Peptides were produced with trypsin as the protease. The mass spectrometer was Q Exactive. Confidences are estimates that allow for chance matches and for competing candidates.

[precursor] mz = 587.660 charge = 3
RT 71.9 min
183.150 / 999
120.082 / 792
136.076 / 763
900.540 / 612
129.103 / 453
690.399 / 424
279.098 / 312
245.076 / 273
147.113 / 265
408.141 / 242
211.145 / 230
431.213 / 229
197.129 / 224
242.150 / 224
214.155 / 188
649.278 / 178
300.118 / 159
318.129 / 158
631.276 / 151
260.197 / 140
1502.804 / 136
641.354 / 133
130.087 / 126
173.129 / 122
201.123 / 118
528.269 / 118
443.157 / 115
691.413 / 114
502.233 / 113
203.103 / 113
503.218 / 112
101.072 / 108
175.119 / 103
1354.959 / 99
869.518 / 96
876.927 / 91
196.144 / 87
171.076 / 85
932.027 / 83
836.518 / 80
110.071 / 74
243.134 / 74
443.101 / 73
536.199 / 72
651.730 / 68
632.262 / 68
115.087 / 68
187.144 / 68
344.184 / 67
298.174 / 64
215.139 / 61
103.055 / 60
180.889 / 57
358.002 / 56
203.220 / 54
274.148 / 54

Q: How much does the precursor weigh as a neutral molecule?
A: (m/z − 1.00728) × 3 = 1759.958 Da.

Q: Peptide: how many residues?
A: It has 15 residues.

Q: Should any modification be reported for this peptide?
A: Nope.

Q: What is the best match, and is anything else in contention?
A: QIYDEIVPISTELLK
Probability: 0.99

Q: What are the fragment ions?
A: {"immonium Y": 136.076, "y8": 900.540, "y1-H2O": 129.103, "y6": 690.399, "y1": 147.113, "int. YDE": 408.141, "int. ISTE": 431.213, "b2": 242.150, "a2": 214.155, "b5": 649.278, "int. STE-H2O": 300.118, "int. STE": 318.129, "b5-H2O": 631.276, "y2": 260.197, "y13-NH3": 1502.804, "int. PISTEL": 641.354, "y1-NH3": 130.087, "int. PISTE": 528.269, "b4-H2O": 502.233, "b4-NH3": 503.218, "a1": 101.072, "b5-NH3": 632.262, "y3++": 187.144, "int. TEL": 344.184, "int. PIS": 298.174}

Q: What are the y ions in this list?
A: y1, y2, y3, y6 and y8.

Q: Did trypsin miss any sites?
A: No missed cleavages.